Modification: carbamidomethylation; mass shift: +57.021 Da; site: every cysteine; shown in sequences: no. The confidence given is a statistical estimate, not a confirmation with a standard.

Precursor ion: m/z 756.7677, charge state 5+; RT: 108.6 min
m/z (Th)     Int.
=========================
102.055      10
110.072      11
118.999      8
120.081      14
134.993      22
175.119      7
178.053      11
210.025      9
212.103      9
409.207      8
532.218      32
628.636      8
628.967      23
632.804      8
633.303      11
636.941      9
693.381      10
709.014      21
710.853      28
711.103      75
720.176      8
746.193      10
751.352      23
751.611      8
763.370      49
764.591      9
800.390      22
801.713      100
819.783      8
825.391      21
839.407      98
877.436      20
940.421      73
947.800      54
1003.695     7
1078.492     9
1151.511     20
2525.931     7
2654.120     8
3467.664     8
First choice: DREMPPVDPNILDYIQPSTQDREHSGMNVNRR
Conf.: 90%
Next best: none found
Elemental formula: C157H251N51O54S2 | Calculated monoisotopic mass: 3778.7904 Da | Precursor error: +3.1 ppm | Source protein: RNA-binding protein 6 (RBM6, P78332) | Organism: Homo sapiens | Precursor neutral mass: 3778.802 Da | Order not fixed by the main ion series: D1-M4, P5-V7, P9-N10, I15-Q16, P17-R31
What each peak is: {"y20^3": 801.713, "y21^3": 839.407, "b8": 940.421, "y19^3": 763.370, "b4": 532.218, "b7": 825.391, "y18^3": 709.014, "b10": 1151.511, "H immonium": 110.072, "b11^2 13C": 633.303, "E immonium": 102.055, "internal PN": 212.103, "y16^3": 628.636, "internal PPVD": 409.207, "b11^2": 632.804, "y1": 175.119}

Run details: Sample species: Homo sapiens. Sample conditions: strain: U2OS; material: cells; method: Q Exactive HF. Digestion was done with trypsin. These are HCD spectra.